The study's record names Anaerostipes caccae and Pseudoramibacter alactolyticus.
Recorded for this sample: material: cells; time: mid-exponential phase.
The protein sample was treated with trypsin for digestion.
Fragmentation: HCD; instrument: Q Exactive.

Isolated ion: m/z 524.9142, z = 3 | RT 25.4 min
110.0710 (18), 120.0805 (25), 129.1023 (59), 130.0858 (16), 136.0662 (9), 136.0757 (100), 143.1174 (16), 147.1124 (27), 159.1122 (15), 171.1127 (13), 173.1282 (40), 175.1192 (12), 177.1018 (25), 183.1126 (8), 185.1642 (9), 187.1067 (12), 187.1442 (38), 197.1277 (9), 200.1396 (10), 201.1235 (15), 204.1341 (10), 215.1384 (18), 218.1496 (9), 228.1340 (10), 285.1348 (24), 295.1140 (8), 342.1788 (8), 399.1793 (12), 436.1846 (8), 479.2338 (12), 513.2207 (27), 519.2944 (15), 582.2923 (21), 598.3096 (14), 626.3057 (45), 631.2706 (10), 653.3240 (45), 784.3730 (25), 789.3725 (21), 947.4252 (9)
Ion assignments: 147.11: y1 +K, 218.15: y2 +A, 582.29: y5 +SNY, 653.32: y6 +A, 784.37: y7 +M, 947.43: y8 +Y, 285.13: b2 +FH, 399.18: b3 +N, 513.22: b4 +N, 626.31: b5 +L, 789.37: b6 +Y, 129.10: y1-H2O, 130.09: y1-NH3, 200.14: y2-H2O, 201.12: y2-NH3, 598.31: a5, 228.13: NL internal, 295.11: YM internal, 342.18: NNL internal, 436.18: ASNY internal, 479.23: HNNL internal, 110.07: imm. H, 120.08: imm. F, 136.08: imm. Y
Candidates: {"FHNNLYMASNYAK": 0.99}
Mods: none
Molecular formula: C71H101N19O20S
Calculated monoisotopic mass: 1571.7191 Da
Bond coverage: 9 of 12
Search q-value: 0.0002
Protein's organism: Anaerostipes caccae